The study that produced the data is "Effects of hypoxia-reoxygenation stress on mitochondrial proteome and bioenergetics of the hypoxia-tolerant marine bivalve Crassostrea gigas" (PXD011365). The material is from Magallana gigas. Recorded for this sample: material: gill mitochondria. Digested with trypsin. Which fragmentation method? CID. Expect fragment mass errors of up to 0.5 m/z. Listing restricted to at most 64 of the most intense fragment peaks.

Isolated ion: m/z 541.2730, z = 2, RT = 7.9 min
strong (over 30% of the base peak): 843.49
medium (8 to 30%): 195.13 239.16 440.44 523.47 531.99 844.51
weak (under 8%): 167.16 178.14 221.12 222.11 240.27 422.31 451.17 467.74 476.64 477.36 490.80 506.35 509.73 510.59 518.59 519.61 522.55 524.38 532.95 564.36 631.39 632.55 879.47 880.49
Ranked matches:
* THPDLGTGQR: 0.90
Mods: none | Elemental formula: C44H72N16O16 | Monoisotopic mass: 1080.5312 Da | Error: +0.2 ppm | Intensity explained: 76% | Precursor neutral mass: 1080.531 Da | Stretches of unproven order: T1-H2, P3-D4, G6-R10
Fragment annotation: y6 at 631.39; y8 at 843.49; y8^2 at 422.31; b2 at 239.16; b5 at 564.36; b2-H2O at 221.12; b2-NH3 at 222.11; a9 at 879.47; p-H2O^2 at 531.99; y6 iso1 at 632.55; y8 iso1 at 844.51